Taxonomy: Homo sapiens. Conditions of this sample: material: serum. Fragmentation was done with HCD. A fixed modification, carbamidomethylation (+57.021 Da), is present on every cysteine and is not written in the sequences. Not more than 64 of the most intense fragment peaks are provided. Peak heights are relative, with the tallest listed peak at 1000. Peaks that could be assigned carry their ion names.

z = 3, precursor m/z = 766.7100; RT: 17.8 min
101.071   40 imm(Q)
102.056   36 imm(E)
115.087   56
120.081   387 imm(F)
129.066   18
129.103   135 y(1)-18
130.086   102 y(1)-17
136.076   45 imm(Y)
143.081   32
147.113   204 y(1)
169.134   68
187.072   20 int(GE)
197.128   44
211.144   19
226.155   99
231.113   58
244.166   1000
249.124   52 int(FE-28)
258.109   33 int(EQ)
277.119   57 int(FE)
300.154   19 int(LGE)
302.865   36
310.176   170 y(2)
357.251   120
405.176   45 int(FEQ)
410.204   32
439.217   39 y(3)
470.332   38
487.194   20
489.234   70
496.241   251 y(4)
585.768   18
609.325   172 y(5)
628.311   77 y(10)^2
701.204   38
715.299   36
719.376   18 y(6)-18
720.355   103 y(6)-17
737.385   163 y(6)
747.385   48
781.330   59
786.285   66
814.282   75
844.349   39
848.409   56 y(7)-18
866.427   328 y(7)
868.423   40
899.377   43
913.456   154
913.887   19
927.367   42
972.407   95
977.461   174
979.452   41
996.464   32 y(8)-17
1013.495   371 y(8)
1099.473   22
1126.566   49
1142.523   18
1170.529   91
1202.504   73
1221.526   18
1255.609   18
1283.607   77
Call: (+43.01)-QN(+0.98)LIKQNCELFEQLGEYK
Confidence in the match: less likely
Could also be: (+43.01)-Q(+0.98)NLIKQNCELFEQLGEYK, less likely; (+43.01)-QNLIKQN(+0.98)CELFEQLGEYK, less likely; (+43.01)-QNLIKQ(+0.98)NCELFEQLGEYK, less likely
Too few site-determining ions to place the modification firmly.
Protein: Albumin (ALB, P02768)
Position in protein: 409-426
Protein's organism: Homo sapiens
Precursor neutral mass: 2297.108 Da